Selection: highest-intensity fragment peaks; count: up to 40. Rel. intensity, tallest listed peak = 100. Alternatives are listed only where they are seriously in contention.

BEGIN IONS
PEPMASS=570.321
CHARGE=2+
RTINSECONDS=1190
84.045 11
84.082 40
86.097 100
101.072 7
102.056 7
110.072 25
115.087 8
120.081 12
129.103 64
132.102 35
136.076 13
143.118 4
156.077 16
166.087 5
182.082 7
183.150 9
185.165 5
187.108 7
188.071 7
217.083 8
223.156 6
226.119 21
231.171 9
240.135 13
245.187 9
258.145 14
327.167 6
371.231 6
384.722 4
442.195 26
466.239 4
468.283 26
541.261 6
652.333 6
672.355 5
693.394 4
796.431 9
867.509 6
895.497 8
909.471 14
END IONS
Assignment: KEPLPQTDVL
Match confidence: 0.99
Mods: none | Elemental formula: C51H86N12O17 | Explained intensity: 56% | Bond coverage: 5 of 9 | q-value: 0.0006 | Taxon: Nitrospira moscoviensis
Fragment assignments: 84.045 Imm-E-H2O, 84.082 Imm-K-NH3, 86.097 Imm-L/I, 101.072 Imm-Q, 102.056 Imm-E, 132.102 y1, 231.171 y2, 240.135 b2-H2O, 258.145 b2, 327.167 internal PQT, 442.195 internal PQTD, 468.283 b4, 541.261 internal PQTDV, 652.333 internal PLPQTD, 672.355 y6, 693.394 b6, 909.471 b8

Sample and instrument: Organism: Nitrospira moscoviensis. Proteolysis was carried out with chymotrypsin. Run on Q Exactive.